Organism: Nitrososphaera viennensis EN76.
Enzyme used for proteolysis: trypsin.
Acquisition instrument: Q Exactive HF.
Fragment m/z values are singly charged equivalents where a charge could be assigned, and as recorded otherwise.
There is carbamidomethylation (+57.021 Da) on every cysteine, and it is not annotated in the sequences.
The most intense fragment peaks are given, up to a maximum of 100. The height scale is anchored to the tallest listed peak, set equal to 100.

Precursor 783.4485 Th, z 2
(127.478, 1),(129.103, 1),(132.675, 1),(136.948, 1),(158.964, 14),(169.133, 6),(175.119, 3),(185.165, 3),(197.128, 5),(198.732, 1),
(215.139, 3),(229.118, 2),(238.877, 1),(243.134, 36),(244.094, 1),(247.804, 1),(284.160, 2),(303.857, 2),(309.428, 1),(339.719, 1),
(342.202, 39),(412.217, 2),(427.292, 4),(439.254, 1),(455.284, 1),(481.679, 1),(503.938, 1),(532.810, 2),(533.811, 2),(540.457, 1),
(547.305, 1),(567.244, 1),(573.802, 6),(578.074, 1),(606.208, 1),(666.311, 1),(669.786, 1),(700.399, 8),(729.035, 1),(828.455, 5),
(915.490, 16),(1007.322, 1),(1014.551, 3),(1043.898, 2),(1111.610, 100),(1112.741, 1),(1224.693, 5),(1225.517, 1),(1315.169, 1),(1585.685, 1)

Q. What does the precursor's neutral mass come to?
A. 1564.882 Da = 2 × (m/z − 1.00728).

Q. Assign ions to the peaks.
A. 1111.61 (y11), 342.20 (b3), 243.13 (b2), 915.49 (y9), 700.40 (y6), 169.13 (internal-PV-CO), 197.13 (internal-PV), 828.46 (y8), 1224.69 (y12), 427.29 (a4), 215.14 (a2), 1014.55 (y10), 175.12 (y1), 412.22 (internal-PVSGA), 284.16 (internal-PVS), 229.12 (internal-EV), 439.25 (internal-EVIP), 547.31 (y11-H2O++), 455.28 (b4)

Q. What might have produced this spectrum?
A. LEVIPVSGAPLSVER - 99%

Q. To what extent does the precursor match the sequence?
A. Theory gives m/z 783.4485; the error is then 0.0 ppm.

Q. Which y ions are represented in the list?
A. y1, y6, y8, y9, y10, y11 and y12.

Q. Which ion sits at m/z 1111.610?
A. mz=1111.610; ion=y11; description=the last 11 residues (PVSGAPLSVER), charge 1+